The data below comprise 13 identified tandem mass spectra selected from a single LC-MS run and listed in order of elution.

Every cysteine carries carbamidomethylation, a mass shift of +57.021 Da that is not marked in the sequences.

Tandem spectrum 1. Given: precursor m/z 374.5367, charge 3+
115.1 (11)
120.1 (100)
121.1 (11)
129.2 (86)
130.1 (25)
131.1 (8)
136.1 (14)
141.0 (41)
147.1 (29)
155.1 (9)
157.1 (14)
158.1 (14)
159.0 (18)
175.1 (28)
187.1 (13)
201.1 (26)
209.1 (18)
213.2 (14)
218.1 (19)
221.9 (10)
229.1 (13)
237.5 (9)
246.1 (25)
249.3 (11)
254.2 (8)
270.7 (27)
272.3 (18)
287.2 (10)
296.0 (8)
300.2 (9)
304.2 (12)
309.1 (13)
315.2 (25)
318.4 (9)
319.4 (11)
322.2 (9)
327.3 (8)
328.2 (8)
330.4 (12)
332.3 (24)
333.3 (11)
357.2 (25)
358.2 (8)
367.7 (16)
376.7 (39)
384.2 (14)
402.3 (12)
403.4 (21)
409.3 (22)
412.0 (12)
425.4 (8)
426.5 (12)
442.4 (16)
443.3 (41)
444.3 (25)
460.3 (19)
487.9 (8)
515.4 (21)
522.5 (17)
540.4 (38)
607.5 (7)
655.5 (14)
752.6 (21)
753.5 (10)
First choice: LKASDFQNAK
Posterior probability: 99%
Precursor mass error: +0.5 ppm; Bonds covered: 4 of 9
Fragment matches:
- 218.1: y2
- 332.3: y3
- 460.3: y4
- 607.5: y5
- 304.2: y5++
- 515.4: b5
- 129.2: y1-H2O
- 315.2: y3-NH3
- 442.4: y4-H2O
- 443.3: y4-NH3
- 296.0: y5-NH3++
- 120.1: Imm-F

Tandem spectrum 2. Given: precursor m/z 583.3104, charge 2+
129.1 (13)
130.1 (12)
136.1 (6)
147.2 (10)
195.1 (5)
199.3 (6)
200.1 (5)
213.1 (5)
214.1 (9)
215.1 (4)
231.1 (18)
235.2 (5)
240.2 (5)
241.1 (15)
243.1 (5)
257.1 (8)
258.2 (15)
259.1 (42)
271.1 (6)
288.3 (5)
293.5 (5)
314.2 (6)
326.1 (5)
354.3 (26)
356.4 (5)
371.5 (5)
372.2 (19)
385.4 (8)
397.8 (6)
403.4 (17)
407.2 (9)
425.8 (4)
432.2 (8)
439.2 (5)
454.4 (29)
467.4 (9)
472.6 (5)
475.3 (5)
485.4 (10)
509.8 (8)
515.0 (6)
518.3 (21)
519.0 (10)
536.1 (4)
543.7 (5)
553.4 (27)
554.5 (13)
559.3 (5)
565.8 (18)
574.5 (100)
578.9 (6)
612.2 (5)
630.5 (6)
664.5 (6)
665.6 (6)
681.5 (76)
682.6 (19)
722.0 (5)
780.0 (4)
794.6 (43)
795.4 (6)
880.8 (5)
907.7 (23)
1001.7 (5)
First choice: EELLYDKQK
Posterior probability: 99%
Precursor mass error: +3.1 ppm; Bonds covered: 7 of 8; Protein match: NADH-quinone oxidoreductase subunit I (nuoI, A9W1M5)
Fragment matches:
- 147.2: y1
- 403.4: y3
- 518.3: y4
- 681.5: y5
- 794.6: y6
- 397.8: y6++
- 907.7: y7
- 454.4: y7++
- 519.0: y8++
- 259.1: b2
- 372.2: b3
- 485.4: b4
- 258.2: y2-NH3
- 385.4: y3-H2O
- 241.1: b2-H2O
- 354.3: b3-H2O
- 467.4: b4-H2O
- 630.5: b5-H2O
- 1001.7: b8-H2O
- 231.1: a2
- 574.5: parent-H2O++
- 136.1: Imm-Y
- 682.6: y5 isotope
- 795.4: y6 isotope

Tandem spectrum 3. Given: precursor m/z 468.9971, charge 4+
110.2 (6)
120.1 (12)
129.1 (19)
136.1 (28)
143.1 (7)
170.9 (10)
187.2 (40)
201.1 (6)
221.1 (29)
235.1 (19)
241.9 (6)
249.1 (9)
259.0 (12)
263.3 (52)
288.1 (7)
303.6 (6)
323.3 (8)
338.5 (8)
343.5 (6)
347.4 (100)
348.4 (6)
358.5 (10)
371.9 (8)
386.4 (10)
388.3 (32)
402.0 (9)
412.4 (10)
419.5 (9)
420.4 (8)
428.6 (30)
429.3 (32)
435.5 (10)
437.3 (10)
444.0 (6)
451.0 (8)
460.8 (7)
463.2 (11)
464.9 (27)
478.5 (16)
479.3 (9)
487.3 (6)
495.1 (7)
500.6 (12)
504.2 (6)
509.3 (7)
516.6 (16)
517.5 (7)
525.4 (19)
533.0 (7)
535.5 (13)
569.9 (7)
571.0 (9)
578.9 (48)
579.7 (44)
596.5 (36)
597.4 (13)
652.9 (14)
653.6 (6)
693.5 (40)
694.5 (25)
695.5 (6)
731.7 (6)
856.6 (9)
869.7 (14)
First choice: QGFKTGEAVVYPAHGVGR
Posterior probability: 90%
Precursor mass error: -2.6 ppm; Bonds covered: 6 of 17; Protein match: CarD family transcriptional regulator (BK022_12415, A0A1S1P0B5)
Fragment matches:
- 388.3: y4
- 525.4: y5
- 263.3: y5++
- 596.5: y6
- 693.5: y7
- 347.4: y7++
- 856.6: y8
- 478.5: y9++
- 451.0: b9-H2O++
- 500.6: b10-H2O++
- 464.9: parent-H2O++++
- 110.2: Imm-H
- 120.1: Imm-F
- 136.1: Imm-Y
- 597.4: y6 isotope

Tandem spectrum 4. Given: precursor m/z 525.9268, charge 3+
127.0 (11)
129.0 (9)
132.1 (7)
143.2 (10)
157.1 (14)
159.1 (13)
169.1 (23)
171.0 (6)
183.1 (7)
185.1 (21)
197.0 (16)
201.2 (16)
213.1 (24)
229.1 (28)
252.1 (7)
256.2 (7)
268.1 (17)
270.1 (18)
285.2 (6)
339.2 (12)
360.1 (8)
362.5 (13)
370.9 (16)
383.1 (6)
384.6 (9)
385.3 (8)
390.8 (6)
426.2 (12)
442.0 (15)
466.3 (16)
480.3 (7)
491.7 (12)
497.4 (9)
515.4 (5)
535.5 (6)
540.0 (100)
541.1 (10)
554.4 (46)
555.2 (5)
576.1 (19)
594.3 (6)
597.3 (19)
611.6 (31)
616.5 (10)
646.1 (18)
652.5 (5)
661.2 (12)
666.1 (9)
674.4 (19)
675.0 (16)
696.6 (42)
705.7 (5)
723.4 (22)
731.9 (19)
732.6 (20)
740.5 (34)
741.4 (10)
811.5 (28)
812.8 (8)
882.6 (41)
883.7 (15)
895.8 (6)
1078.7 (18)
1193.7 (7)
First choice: IDGPDPVAAWGAHNR
Posterior probability: 99%
Precursor mass error: -0.3 ppm; Bonds covered: 12 of 14
Fragment matches:
- 426.2: y3
- 497.4: y4
- 554.4: y5
- 740.5: y6
- 370.9: y6++
- 811.5: y7
- 882.6: y8
- 442.0: y8++
- 491.7: y9++
- 1078.7: y10
- 540.0: y10++
- 1193.7: y11
- 597.3: y11++
- 646.1: y12++
- 674.4: y13++
- 731.9: y14++
- 229.1: b2
- 576.1: b12++
- 201.2: a2
- 159.1: Imm-W
- 741.4: y6 isotope
- 883.7: y8 isotope

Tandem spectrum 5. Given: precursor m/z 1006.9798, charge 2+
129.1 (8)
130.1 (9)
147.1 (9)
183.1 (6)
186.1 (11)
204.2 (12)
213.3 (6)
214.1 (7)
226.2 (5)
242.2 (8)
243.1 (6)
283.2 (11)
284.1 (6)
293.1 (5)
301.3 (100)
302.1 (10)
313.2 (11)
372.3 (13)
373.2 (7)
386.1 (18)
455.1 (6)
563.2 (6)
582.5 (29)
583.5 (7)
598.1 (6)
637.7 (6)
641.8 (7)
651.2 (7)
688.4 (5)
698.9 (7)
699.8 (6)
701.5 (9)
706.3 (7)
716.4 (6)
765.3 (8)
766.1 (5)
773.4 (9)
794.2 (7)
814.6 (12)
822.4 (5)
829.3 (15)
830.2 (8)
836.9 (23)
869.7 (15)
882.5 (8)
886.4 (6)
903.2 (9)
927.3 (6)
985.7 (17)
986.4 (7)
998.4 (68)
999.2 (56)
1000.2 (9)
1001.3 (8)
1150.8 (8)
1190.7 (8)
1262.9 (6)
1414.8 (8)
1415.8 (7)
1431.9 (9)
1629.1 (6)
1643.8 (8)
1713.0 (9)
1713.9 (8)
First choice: CPQPMHIDSSFMPLAPGK
Posterior probability: 90%
Precursor mass error: +6.6 ppm; Bonds covered: 7 of 17; Protein match: Amidinotransferase (gatm, A0A1S1P0T0)
Fragment matches:
- 147.1: y1
- 204.2: y2
- 301.3: y3
- 372.3: y4
- 582.5: y6
- 814.6: y15++
- 927.3: y17++
- 386.1: b3
- 1431.9: b12
- 716.4: b12++
- 1713.0: b15
- 129.1: y1-H2O
- 130.1: y1-NH3
- 186.1: y2-H2O
- 283.2: y3-H2O
- 869.7: y16-H2O++
- 1414.8: b12-NH3
- 998.4: parent-H2O++
- 583.5: y6 isotope
- 1415.8: b12-NH3 isotope
- 1713.9: b15 isotope

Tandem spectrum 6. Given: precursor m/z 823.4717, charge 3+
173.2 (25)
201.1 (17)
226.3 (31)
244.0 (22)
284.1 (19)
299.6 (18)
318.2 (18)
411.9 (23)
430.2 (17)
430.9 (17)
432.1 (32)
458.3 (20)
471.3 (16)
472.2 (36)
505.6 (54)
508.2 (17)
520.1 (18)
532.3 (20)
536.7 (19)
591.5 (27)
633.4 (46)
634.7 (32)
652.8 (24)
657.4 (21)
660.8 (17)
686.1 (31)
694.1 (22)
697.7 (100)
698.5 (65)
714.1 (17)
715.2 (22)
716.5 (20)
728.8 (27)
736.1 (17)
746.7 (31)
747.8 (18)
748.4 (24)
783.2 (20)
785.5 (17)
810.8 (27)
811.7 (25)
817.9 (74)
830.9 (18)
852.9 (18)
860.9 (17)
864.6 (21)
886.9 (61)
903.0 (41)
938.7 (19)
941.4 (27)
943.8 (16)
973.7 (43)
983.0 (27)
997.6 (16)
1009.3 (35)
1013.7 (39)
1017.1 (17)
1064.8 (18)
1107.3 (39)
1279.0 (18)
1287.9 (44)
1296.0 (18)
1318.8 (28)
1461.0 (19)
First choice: RVVYDLINVTNGDAKLPQALIR
Posterior probability: 99%
Precursor mass error: +0.9 ppm; Bonds covered: 11 of 21; Protein match: Septum site-determining protein MinD (minD, A0A1S1P9K6)
Fragment matches:
- 472.2: y4
- 697.7: y6
- 810.8: y7
- 938.7: y8
- 505.6: y9++
- 1296.0: y12
- 1107.3: y20++
- 633.4: b5
- 746.7: b6
- 973.7: b8
- 1287.9: b11
- 886.9: b16++
- 591.5: y11++ or b16+++
- 817.9: parent-H2O+++
- 747.8: b6 isotope

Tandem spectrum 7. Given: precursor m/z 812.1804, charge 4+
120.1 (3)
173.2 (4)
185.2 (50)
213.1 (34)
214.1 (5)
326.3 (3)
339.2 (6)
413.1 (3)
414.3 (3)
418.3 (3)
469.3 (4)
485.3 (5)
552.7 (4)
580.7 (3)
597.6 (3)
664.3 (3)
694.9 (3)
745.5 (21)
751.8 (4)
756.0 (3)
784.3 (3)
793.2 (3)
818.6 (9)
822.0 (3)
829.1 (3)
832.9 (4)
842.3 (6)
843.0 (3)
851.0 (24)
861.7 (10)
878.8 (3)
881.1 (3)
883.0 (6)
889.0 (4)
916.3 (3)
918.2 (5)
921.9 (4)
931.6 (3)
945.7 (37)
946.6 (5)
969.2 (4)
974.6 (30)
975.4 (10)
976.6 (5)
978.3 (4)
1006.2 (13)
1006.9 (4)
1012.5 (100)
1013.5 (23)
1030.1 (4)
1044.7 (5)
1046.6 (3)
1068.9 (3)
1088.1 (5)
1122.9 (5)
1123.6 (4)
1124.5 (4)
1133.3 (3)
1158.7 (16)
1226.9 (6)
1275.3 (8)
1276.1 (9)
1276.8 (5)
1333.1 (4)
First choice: LVLSGLNPHAGESGTMGTEDRDVLAPAVAVLR
Posterior probability: 85%
Other contenders: anything else 15%
Precursor mass error: +1.6 ppm; Bonds covered: 5 of 31; Protein match: 4-hydroxythreonine-4-phosphate dehydrogenase (pdxA, A9VXC3)
Fragment matches:
- 1275.3: y25++
- 213.1: b2
- 326.3: b3
- 931.6: b9
- 861.7: b18++
- 185.2: a2
- 974.6: a10 or y29+++
- 1006.2: y30-H2O+++ or y30-NH3+++

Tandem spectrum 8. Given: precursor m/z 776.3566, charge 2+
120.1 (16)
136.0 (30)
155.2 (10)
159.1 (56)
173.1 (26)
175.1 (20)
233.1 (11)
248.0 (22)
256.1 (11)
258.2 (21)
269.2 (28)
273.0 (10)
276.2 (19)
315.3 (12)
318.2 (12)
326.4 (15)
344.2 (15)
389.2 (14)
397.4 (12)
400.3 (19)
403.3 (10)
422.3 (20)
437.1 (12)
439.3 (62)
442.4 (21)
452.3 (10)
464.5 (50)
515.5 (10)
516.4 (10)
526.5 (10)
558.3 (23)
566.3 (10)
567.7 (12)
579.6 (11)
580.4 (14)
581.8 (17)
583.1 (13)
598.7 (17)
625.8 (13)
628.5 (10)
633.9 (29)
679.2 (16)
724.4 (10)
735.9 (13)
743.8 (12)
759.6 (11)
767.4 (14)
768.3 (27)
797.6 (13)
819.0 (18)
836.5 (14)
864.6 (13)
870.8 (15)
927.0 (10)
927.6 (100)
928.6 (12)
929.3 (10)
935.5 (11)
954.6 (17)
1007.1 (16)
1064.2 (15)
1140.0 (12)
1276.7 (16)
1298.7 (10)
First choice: QFYWPWEDQPR
Posterior probability: 98%
Precursor mass error: +2.8 ppm; Bonds covered: 5 of 10
Fragment matches:
- 175.1: y1
- 400.3: y3
- 927.6: y7
- 464.5: y7++
- 1276.7: y9
- 276.2: b2
- 439.3: b3
- 258.2: b2-H2O
- 422.3: b3-NH3
- 767.4: parent-H2O++
- 120.1: Imm-F
- 136.0: Imm-Y
- 159.1: Imm-W
- 928.6: y7 isotope

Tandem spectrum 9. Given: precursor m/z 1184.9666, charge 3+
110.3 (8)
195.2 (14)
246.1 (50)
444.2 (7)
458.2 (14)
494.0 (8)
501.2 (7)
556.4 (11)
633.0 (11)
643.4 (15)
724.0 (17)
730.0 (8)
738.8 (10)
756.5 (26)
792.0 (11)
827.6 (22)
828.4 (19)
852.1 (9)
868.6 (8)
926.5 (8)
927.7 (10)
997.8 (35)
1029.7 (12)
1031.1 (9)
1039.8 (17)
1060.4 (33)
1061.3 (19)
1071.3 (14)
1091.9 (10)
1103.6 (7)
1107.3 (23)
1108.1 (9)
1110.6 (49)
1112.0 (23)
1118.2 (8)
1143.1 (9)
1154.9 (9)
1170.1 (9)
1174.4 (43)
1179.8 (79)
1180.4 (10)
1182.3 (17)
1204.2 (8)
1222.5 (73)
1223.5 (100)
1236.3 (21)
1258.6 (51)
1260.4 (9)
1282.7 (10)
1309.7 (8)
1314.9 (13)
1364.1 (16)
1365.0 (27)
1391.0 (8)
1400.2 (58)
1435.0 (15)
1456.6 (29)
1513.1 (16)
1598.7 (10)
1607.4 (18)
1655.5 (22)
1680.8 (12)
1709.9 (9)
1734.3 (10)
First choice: HGFTSLLAVIAPNLPCKPNTLMFNKVTINDAR
Posterior probability: 90%
Precursor mass error: +1.0 ppm; Bonds covered: 9 of 31; Protein match: 5,6,7,8-tetrahydromethanopterin hydro-lyase (Mchl_2169, B7KXE2)
Fragment matches:
- 246.1: y2
- 1060.4: y18++
- 1222.5: y21++
- 1364.1: y24++
- 195.2: b2
- 643.4: b6
- 756.5: b7
- 827.6: b8
- 926.5: b9
- 1039.8: b10
- 1110.6: b11
- 1435.0: b14
- 1103.6: b30+++
- 458.2: y4-NH3
- 1179.8: b22-H2O++ or a12

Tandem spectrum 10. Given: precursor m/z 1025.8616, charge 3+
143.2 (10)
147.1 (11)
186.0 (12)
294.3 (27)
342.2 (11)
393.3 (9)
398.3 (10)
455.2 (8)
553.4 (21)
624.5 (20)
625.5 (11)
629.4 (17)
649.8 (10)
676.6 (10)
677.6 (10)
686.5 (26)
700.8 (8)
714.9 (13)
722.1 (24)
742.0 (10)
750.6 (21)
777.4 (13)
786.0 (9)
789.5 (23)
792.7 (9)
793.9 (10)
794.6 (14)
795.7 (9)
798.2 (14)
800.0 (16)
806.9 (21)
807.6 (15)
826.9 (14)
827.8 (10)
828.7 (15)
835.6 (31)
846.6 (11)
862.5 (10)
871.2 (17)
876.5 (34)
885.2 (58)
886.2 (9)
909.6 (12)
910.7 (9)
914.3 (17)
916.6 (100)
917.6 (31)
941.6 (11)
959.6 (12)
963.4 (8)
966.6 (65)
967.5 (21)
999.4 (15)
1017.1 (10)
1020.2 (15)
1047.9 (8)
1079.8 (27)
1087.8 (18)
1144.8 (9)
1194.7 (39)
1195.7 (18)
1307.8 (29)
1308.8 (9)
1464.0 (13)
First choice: GLPTSGPHVIQGPGENAGVIDIGDGLACVFK
Posterior probability: 99%
Precursor mass error: +4.4 ppm; Bonds covered: 17 of 30; Protein match: Phosphoribosylformylglycinamidine synthase subunit PurL (purL, A0AAX3WEU2)
Fragment matches:
- 147.1: y1
- 294.3: y2
- 393.3: y3
- 553.4: y4
- 624.5: y5
- 794.6: y7
- 909.6: y8
- 966.6: y9
- 1079.8: y10
- 1194.7: y11
- 1307.8: y12
- 1464.0: y14
- 846.6: b9
- 959.6: b10
- 1087.8: b11
- 1144.8: b12
- 806.9: b17++
- 835.6: b18++
- 885.2: b19++
- 999.4: b21++
- 798.2: b17-H2O++
- 143.2: a2
- 941.6: b20++ or b10-H2O
- 1020.2: parent-H2O+++
- 795.7: y7 isotope
- 967.5: y9 isotope
- 1195.7: y11 isotope
- 1308.8: y12 isotope

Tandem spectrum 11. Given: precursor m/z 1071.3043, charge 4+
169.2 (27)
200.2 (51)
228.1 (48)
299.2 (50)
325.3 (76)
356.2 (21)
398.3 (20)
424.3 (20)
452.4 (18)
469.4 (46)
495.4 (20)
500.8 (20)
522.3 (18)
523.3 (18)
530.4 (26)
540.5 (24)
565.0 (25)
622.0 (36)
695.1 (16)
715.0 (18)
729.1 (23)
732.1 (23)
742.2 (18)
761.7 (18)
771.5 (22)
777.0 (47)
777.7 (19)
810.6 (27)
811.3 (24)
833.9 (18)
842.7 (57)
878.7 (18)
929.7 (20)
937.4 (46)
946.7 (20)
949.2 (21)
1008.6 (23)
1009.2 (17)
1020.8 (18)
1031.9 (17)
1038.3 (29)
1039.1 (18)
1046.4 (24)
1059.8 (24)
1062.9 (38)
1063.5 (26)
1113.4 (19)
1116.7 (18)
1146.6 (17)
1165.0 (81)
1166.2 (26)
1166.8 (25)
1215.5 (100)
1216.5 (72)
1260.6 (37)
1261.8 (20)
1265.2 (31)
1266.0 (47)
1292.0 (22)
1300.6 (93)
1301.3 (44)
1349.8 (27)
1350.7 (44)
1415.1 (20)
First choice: NIAGLADQYLSNPVQVAVTPVATTAERVDQQVIFCHTGAK
Posterior probability: 90%
Precursor mass error: +0.7 ppm; Bonds covered: 14 of 39; Protein match: DEAD-box ATP-dependent RNA helicase RhpA (Mchl_2794, B7KPP7)
Fragment matches:
- 1165.0: y21++
- 777.0: y21+++
- 1215.5: y22++
- 810.6: y22+++
- 1300.6: y24++
- 1349.8: y25++
- 1046.4: y29+++
- 228.1: b2
- 299.2: b3
- 356.2: b4
- 469.4: b5
- 540.5: b6
- 946.7: b9
- 1059.8: b10
- 1146.6: b11
- 1260.6: b12
- 729.1: b14++
- 495.4: y5-H2O
- 522.3: b6-H2O
- 200.2: a2 or y2-H2O
- 1261.8: b12 isotope

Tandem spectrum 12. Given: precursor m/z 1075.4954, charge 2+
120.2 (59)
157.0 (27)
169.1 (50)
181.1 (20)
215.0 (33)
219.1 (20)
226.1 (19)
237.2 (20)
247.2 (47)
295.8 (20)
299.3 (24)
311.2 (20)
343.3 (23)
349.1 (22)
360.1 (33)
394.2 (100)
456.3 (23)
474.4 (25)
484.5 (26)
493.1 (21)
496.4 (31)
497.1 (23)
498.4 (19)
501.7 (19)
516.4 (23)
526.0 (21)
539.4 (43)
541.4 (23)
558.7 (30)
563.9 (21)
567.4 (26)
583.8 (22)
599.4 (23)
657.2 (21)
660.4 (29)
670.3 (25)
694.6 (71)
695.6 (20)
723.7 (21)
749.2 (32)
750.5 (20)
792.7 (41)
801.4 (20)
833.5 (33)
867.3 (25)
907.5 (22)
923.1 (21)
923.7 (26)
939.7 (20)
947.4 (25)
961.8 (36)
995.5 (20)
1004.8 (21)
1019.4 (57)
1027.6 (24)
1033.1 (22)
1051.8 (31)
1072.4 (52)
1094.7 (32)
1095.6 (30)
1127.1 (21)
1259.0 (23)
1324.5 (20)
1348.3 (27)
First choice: DMFFLSTVDPDGMPTVSYK
Posterior probability: 90%
Precursor mass error: +0.7 ppm; Bonds covered: 7 of 18
Fragment matches:
- 496.4: y4
- 694.6: y6
- 1094.7: y10
- 749.2: y14++
- 247.2: b2
- 394.2: b3
- 541.4: b4
- 219.1: a2
- 120.2: Imm-F
- 695.6: y6 isotope

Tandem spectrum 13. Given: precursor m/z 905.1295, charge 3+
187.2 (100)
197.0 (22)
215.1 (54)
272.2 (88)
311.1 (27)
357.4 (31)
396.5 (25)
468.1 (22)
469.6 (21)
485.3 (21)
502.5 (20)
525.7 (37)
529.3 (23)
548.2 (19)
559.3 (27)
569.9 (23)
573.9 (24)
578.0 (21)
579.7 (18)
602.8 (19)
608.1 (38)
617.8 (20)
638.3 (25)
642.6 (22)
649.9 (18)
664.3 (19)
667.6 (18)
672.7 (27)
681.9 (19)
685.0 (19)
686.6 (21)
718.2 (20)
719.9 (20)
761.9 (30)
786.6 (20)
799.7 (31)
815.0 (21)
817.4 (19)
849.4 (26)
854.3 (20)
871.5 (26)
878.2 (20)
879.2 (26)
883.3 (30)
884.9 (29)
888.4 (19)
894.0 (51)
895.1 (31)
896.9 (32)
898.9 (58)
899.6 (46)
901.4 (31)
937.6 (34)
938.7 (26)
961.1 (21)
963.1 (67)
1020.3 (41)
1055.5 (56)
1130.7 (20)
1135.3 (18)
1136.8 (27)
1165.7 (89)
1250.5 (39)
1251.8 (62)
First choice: TLGLGYANIGGLLMTMGLPYDSDKGR
Posterior probability: 85%
Other contenders: anything else 15%
Precursor mass error: +1.9 ppm; Bonds covered: 7 of 25
Fragment matches:
- 525.7: y9++
- 849.4: y15++
- 1055.5: y20++
- 1136.8: y21++
- 815.0: y23+++
- 1250.5: y24++
- 215.1: b2
- 272.2: b3
- 1130.7: b12
- 187.2: a2
- 937.6: y8 or b19++

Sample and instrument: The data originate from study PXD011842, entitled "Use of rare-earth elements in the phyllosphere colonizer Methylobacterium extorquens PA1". Sample species: Methylorubrum extorquens PA1. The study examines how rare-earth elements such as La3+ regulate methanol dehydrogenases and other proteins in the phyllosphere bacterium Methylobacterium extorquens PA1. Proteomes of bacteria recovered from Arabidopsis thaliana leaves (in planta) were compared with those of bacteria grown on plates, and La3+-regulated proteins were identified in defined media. Recorded for this sample: strain: PA1; material: bacterial cells. The protease here was trypsin. These are HCD spectra acquired on Orbitrap Fusion. Fragment masses are of low resolution, good to about 0.5 m/z.